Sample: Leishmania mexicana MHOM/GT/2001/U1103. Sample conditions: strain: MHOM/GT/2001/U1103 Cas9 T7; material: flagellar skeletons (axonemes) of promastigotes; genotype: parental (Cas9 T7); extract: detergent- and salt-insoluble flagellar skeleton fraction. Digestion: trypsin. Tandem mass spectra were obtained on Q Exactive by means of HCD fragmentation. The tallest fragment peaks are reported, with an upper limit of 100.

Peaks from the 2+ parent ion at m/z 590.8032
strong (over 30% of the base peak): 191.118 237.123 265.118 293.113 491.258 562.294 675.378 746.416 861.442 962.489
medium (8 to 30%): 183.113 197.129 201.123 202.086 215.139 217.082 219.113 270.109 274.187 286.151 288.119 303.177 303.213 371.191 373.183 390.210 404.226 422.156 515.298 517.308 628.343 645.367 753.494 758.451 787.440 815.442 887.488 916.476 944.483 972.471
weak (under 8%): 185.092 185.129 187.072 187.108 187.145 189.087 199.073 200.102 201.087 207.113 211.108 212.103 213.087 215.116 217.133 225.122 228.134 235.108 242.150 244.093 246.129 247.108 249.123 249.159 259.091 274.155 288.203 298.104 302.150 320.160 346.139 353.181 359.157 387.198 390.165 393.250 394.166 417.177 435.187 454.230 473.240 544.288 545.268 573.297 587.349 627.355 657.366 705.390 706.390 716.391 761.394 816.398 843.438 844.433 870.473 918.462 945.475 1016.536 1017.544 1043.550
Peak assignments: 185.129 = AL internal, 187.072 = DA internal, 189.087 = TS internal, 191.118 = a2, 199.073 = TD-H2O internal, 217.082 = TD internal, 219.113 = b2, 249.123 = FT internal, 270.109 = TDA-H2O internal, 286.151 = y3-NH3, 288.119 = TDA internal, 302.150 = b3-H2O, 303.177 = y3, 320.160 = b3, 371.191 = DALA internal, 373.183 = y4-NH3, 390.210 = y4, 417.177 = b4-H2O, 435.187 = b4, 491.258 = y5, 544.288 = y6-H2O, 545.268 = y6-NH3, 562.294 = y6, 657.366 = y7-H2O, 675.378 = y7, 746.416 = y8, 843.438 = y9-H2O, 861.442 = y9, 944.483 = y10-H2O, 962.489 = y10
Best match: AFTDALATSGAR
Estimated confidence: secure, 99%
Modifications: none
Elemental formula: C50H81N15O18
Error: +2.9 ppm
Bonds covered: 8 of 11
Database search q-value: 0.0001
From protein: Acireductone synthase (LMXM_36_5910, E9AU26)
Protein's organism: Leishmania mexicana
Order not fixed by the main ion series: A1-F2, G10-R12
Looks chimeric with: YEELQITAGR (2+, m/z 590.31): 293.113 = b2, 404.226 = y4, 422.156 = b3, 517.308 = y5, 645.367 = y6, 758.451 = y7, 1016.536 = y9